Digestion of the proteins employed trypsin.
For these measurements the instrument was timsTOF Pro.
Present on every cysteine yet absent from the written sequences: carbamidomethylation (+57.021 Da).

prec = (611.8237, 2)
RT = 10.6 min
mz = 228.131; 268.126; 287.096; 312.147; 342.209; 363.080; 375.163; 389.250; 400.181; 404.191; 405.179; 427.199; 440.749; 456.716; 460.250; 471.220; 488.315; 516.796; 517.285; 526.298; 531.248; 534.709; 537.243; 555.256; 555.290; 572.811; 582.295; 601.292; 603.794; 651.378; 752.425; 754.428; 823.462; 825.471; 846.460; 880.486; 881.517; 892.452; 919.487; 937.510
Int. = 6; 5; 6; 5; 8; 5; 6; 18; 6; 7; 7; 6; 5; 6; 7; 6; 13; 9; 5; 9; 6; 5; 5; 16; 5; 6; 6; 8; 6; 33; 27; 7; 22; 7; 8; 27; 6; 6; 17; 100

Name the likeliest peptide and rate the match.
GDLGGATYVNKK
Estimated confidence: 0.99
Could also be: none

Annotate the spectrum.
937.510 y9 | 651.378 y5 | 880.486 y8 | 752.425 y6 | 823.462 y7 | 389.250 y3 | 919.487 y9-H2O | 488.315 y4 | 516.796 y10-H2O^2+ | 342.209 int(VNK) | 460.250 y9-H2O^2+ | 400.181 b5 | 228.131 int(LGG) | 471.220 b6 | 268.126 b3-H2O | 517.285 y10-NH3^2+ | 440.749 y8^2+